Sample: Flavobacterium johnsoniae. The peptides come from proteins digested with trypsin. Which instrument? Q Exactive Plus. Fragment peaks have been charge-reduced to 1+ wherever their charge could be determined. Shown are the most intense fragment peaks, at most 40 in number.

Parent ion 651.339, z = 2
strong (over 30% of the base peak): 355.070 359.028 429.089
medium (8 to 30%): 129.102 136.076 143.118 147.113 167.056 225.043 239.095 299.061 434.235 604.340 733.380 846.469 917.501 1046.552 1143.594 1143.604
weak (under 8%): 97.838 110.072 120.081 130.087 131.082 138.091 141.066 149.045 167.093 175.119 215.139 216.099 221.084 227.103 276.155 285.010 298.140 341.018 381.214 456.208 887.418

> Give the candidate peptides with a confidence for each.
[Carbamidomethyl]-TPEALEAVSTAR (confidence 0.90)

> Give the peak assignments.
131.08 → a1
175.12 → y1
298.14 → internal PEA
434.24 → y4
456.21 → b4
604.34 → y6
733.38 → y7
846.47 → y8
917.50 → y9
1046.55 → y10
1143.60 → y11

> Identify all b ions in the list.
b4.

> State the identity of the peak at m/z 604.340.
The ion observed at m/z 604.340 is y6. It represents the last 6 residues (AVSTAR), charge 1+.

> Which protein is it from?
Ancillary SecYEG translocon subunit/Cell division coordinator CpoB TPR domain-containing protein (BKM63_12280, A0A1J7BRK3), residues 681 to 692 (other genes whose proteins hold it: 1).

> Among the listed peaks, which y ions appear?
y1, y4, y6, y7, y8, y9, y10 and y11.